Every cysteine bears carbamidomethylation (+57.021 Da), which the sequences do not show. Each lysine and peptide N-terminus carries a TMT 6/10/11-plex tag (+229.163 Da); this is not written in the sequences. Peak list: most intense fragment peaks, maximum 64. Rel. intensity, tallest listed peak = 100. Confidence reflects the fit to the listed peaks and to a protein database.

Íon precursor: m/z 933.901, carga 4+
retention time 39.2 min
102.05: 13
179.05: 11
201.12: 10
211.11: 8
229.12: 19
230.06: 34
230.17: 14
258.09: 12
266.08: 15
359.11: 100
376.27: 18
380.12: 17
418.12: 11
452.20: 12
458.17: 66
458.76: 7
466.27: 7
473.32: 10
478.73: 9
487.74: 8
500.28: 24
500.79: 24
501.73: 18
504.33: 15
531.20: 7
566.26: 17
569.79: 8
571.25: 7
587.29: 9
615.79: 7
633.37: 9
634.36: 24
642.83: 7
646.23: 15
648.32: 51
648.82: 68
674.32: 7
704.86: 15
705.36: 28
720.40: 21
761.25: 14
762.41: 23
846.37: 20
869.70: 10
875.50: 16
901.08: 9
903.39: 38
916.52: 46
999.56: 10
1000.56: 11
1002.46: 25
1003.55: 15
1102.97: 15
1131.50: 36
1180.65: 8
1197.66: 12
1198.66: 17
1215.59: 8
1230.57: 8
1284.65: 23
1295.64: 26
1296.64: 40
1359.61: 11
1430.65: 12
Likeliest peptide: DNQSGDGVEVEAPCCLDDCPS(+79.97)DGALQKEE (confidence 99%)
Elemental formula: C141[13C]8H237N38[15N]2O63PS3; Backbone bonds with an ion: 13 of 28; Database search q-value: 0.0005; Order taken from the database: D1-Q3, G5-D6, P13-D22, G23-A24, K27-E29
Explained peaks: [(634.36, "y3"), (762.41, "y4"), (875.50, "y5"), (1003.55, "y7"), (587.29, "b3"), (674.32, "b4"), (846.37, "b6"), (903.39, "b7"), (1002.46, "b8"), (1131.50, "b9"), (1230.57, "b10"), (1359.61, "b11"), (1430.65, "b12"), (1284.65, "y10-H3PO4"), (642.83, "y10-H3PO4++"), (1102.97, "y17-H3PO4++"), (418.12, "internal PCC"), (531.20, "internal PCCL"), (646.23, "internal PCCLD"), (761.25, "internal PCCLDD"), (102.05, "Imm-E"), (230.17, "whole tag")]

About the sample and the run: Sample source (organism): Danio rerio. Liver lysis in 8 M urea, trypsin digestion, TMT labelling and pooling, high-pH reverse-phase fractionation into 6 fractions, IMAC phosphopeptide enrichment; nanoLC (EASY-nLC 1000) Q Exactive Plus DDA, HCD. Conditions of this sample: material: liver; extract: IMAC phosphopeptide enrichment; tmt mix: wild type and elovl6 knockout livers. The digest was prepared with trypsin. Spectra were acquired by HCD fragmentation; the instrument was Q Exactive Plus.